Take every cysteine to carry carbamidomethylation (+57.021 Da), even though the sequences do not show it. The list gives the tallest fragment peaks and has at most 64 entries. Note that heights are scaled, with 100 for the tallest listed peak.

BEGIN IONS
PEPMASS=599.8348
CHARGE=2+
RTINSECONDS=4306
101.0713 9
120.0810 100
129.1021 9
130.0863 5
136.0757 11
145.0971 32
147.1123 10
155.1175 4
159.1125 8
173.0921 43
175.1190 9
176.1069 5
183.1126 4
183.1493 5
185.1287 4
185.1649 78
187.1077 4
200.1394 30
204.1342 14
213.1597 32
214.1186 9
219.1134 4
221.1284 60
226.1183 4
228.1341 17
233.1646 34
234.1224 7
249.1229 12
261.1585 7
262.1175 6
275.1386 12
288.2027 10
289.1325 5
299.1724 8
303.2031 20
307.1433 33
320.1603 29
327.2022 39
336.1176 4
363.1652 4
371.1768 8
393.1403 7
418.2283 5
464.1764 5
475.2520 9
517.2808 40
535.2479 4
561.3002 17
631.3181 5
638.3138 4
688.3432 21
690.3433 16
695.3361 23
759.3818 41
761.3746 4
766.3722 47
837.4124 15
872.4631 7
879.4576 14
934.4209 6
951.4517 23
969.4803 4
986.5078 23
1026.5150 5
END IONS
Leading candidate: LVNLAGNPICK [confident, 99%]
Elemental formula: C52H91N15O15S
Mass error: +0.9 ppm
Bonds covered: 8 of 10
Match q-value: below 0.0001
Protein: Dynein regulatory complex subunit 3 (DRC3, A8IVX2)
Location: 162-172
Taxon: Chlamydomonas reinhardtii
Order taken from the database: L1-V2, P8-I9
Assigned peaks: {"185.1649": "a2", "759.3818": "y7", "517.2808": "y4", "327.2022": "b3", "307.1433": "y2", "213.1597": "b2", "986.5078": "y9", "688.3432": "y6", "147.1123": "y1", "129.1021": "y1-H2O", "299.1724": "internal-NLA", "371.1768": "internal-PIC", "872.4631": "y8", "631.3181": "y5", "130.0863": "y1-NH3", "289.1325": "y2-H2O", "969.4803": "y9-NH3"}
Likely co-fragmented peptide: TAFIAGYGDVGK (2+, m/z 599.81): b2 173.0921, y2 204.1342, y3 303.2031, b3 320.1603, y4 418.2283, y5 475.2520, b6 561.3002, y6 638.3138, y7 695.3361, y8 766.3722, y9 879.4576

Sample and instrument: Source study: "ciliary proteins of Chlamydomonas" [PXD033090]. The sample comes from Chlamydomonas reinhardtii. Proteins were cut into peptides with trypsin. Note that the data were acquired on Q Exactive HF with HCD fragmentation.